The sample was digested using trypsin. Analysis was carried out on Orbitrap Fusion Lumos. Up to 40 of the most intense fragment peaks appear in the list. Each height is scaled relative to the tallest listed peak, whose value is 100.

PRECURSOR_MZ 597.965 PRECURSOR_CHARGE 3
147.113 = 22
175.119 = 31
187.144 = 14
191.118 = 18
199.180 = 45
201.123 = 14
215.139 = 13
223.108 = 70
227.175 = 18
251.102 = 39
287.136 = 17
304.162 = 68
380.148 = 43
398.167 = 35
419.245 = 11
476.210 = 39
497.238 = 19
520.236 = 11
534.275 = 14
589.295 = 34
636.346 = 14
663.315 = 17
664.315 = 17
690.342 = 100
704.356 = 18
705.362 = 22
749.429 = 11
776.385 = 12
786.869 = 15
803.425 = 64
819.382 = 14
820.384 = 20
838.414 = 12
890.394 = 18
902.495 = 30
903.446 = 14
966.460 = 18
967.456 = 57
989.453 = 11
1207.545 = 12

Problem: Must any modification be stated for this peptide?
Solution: The answer is no.

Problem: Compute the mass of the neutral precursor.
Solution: The expression (m/z − 1.00728) × 3 evaluates to 1790.873 Da.

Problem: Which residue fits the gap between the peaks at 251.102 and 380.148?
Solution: The distance between the peaks is 129.046, which fits the residue mass of glutamate (E), 129.043.

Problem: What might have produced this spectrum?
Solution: SYELPDGQVITIGDER, 0.99

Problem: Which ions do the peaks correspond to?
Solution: {"y6+": 690.342, "a2+": 223.108, "y2+": 304.162, "y7+": 803.425, "b3+": 380.148, "y4+": 476.210, "b2+": 251.102, "int(PDGQ)": 398.167, "y5+": 589.295, "y1+": 175.119, "y8+": 902.495, "int(PDGQV)": 497.238, "b8+": 890.394, "y2-NH3+": 287.136, "int(IT-CO)": 187.144, "int(IT)": 215.139, "b9+": 989.453}

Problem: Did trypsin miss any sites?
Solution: No, none.